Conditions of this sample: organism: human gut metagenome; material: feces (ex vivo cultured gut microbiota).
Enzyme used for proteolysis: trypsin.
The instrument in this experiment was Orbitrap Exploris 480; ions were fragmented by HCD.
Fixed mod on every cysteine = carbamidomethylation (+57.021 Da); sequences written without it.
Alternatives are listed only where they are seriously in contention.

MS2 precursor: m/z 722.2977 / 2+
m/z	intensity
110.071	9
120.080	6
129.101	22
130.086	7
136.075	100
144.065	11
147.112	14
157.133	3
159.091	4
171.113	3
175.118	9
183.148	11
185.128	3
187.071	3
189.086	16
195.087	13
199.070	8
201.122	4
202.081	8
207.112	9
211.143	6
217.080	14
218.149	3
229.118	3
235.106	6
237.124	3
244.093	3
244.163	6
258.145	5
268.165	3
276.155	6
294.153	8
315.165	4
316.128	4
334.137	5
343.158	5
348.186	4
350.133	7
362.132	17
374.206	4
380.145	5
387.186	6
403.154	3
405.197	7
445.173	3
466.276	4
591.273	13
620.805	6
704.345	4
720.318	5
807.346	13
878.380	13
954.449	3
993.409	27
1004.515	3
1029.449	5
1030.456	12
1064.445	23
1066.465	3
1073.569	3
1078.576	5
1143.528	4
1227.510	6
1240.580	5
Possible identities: {"DTYADASEWEEK": "confident"}
Error: -2.0 ppm | Share of listed intensity explained: 64% | Bonds covered: 10 of 11
Explained peaks:
y(1)-H2O+: 129.101
y(1)-NH3+: 130.086
Y immonium: 136.075
y(1)+: 147.112
W immonium: 159.091
int. AD: 187.071
a(2)+: 189.086
b(2)-H2O+: 199.070
int. YA-CO: 207.112
b(2)+: 217.080
int. YA: 235.106
y(2)-H2O+: 258.145
y(2)+: 276.155
int. EW: 316.128
int. YAD: 350.133
b(3)-H2O+: 362.132
b(3)+: 380.145
y(3)-H2O+: 387.186
y(3)+: 405.197
y(4)+: 591.273
y(5)+: 720.318
y(6)+: 807.346
y(7)+: 878.380
y(8)+: 993.409
y(9)+: 1064.445
y(10)+: 1227.510